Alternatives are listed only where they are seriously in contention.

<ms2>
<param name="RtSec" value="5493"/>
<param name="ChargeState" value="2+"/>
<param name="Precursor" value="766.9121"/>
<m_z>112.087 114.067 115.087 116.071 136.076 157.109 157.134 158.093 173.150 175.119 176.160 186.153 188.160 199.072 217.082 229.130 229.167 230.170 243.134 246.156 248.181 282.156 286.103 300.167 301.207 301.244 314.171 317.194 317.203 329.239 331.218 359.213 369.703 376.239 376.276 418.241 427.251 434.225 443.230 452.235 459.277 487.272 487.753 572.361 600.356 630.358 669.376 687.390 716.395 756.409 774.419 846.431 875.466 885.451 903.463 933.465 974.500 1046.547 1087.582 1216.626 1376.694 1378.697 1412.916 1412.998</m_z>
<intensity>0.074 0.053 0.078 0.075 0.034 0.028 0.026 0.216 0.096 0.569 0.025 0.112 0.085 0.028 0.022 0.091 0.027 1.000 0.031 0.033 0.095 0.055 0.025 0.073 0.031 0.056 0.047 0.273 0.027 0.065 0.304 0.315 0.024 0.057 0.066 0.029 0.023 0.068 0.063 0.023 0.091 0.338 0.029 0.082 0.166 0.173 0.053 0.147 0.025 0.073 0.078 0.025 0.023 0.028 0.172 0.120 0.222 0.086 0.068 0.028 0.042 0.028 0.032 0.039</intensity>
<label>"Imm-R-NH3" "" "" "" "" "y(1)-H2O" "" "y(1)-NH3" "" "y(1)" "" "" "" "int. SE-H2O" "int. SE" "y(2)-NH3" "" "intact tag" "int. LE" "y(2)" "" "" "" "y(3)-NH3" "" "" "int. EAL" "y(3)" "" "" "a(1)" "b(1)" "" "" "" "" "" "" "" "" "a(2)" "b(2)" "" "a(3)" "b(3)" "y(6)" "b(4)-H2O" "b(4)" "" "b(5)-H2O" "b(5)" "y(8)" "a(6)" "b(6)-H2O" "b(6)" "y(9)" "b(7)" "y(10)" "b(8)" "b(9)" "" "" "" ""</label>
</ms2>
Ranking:
#1 [TMT6plex]-EQLSSEALEAAR	very high
Modifications: a TMT 6/10/11-plex tag on the N-terminus
Molecular formula: C61[13C]4H110N17[15N]O24
Mass error: +3.4 ppm
Intensity explained: 77%
Bonds covered: 11 of 11
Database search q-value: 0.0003
Order not shown by the fragments: none

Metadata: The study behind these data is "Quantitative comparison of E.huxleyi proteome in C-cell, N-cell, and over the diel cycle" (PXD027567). Biological source: Emiliania huxleyi. The protein sample was treated with trypsin for digestion. Spectra were acquired by HCD fragmentation; the instrument was Q Exactive HF.